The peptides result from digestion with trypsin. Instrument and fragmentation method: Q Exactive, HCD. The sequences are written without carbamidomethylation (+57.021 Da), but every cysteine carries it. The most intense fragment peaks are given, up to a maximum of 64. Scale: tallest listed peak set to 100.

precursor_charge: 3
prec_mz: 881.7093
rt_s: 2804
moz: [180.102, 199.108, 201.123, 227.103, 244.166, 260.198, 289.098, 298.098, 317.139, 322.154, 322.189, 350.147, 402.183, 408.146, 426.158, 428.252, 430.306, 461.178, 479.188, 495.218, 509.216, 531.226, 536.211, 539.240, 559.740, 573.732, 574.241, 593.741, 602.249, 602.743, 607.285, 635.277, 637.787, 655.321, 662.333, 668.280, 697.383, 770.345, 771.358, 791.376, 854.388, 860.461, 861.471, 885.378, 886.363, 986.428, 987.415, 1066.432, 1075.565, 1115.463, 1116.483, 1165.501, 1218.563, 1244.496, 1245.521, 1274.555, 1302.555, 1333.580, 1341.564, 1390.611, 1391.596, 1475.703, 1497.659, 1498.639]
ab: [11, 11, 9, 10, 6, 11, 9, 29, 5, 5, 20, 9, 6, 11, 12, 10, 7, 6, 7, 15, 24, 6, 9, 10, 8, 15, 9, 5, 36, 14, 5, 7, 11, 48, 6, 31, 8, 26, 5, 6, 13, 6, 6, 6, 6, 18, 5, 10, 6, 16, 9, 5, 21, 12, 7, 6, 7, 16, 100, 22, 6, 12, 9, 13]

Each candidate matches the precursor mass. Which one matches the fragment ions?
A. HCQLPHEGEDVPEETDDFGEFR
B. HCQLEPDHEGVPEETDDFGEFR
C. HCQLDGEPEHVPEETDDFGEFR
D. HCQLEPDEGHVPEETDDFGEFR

Option B, HCQLEPDHEGVPEETDDFGEFR. Matched b and y ion counts: 13 for A, 17 for B, 14 for C and 15 for D.

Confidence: confident, 99%
Annotation:
ion	m/z
y2	322.189
y5	655.321
y6	770.345
y7	885.378
y8	986.428
y9	1115.463
y10	1244.496
y11	1341.564
y13	1497.659
b2	298.098
b3	426.158
b4	539.240
b5	668.280
b8++	509.216
b9++	573.732
b10++	602.249
b11	1302.555
b3-H2O	408.146
b10-NH3++	593.741
a11	1274.555
int. EP-CO	199.108
int. EP	227.103
int. CQ	289.098
int. PDH	350.147
int. CQL	402.183
int. EPDH	479.188
int. CQLE	531.226
int. PDHEG	536.211
int. PDHEGV	635.277